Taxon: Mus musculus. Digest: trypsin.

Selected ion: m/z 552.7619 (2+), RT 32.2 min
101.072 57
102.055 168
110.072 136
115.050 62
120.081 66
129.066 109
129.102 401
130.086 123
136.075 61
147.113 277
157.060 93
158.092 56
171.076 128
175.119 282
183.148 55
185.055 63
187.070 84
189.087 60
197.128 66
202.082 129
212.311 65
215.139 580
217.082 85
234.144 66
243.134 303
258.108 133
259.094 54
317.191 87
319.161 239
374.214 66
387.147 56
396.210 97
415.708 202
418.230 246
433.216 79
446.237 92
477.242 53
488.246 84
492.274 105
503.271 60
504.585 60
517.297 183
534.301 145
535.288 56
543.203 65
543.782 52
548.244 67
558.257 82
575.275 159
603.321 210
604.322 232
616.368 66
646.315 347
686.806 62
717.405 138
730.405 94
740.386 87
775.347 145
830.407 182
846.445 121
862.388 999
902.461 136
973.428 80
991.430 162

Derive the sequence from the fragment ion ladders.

Converting the precursor at m/z 552.7619 (2+) to neutral mass gives 1103.509 Da.

y series (read from the C-terminus; start 19.018, water plus a proton):
y1 175.119: +156.101 = R
y3 317.191: +142.072 = a mass that would fit A + A
y4 446.237: +129.046 = E
y5 575.275: +129.038 = E
y6 646.315: +71.040 = A
y7 775.347: +129.032 = E
y8 862.388: +87.041 = S
y9 991.430: +129.042 = E
Interval from the last y ion to the full peptide (MH+): 113.09 = L/I

What the steps support is LESEAEE(142.072 Da)R; they leave the rest open. Mass does not tell L from I, so L stands for either.

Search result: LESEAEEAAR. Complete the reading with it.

AA accounts for the 142.072 gap (calc. 142.074).
Peptide mass: 1103.509 Da (calculated).

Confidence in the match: 99%
Peaks accounted for: 862.39 y8+, 215.14 a2+, 646.32 y6+, 243.13 b2+, 175.12 y1+, 102.06 imm E, 991.43 y9+, 575.28 y5+, 775.35 y7+, 446.24 y4+, 317.19 y3+, 558.26 y5-NH3+, 973.43 y9-H2O+, 158.09 y1-NH3+
Likely also present: AGEEITQAQR/2 at m/z 551.78, with 129.07 b2+, 258.11 b3+, 374.21 y3+, 387.15 b4+, 603.32 y5+